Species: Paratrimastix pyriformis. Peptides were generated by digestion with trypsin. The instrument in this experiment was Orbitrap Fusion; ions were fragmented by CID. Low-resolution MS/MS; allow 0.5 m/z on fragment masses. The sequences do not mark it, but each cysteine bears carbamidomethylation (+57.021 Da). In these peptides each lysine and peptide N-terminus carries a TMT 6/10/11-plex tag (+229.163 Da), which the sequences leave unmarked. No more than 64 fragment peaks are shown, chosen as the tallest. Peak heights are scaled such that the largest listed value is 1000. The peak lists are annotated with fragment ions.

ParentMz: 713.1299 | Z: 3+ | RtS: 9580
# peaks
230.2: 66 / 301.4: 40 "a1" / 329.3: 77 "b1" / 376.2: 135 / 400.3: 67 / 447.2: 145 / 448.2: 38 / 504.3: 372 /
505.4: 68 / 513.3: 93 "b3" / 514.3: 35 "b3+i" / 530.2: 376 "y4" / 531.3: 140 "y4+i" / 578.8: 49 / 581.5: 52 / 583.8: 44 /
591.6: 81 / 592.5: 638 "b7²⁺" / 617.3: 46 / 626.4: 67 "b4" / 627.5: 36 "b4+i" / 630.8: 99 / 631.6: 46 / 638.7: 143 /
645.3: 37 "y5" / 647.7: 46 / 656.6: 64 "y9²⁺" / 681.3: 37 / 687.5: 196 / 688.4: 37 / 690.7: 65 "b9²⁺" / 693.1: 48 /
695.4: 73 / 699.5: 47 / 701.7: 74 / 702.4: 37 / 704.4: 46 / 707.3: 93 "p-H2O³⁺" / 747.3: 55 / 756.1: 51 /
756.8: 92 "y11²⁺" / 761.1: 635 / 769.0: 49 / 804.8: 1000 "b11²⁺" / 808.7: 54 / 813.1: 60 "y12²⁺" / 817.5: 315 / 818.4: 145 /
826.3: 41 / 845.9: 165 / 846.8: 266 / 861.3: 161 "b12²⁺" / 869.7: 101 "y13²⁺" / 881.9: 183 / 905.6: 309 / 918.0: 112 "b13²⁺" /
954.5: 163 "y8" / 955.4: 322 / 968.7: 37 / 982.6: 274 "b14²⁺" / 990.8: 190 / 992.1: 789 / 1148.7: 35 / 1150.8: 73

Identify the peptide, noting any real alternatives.
VALLSLKPVLDLIER 99%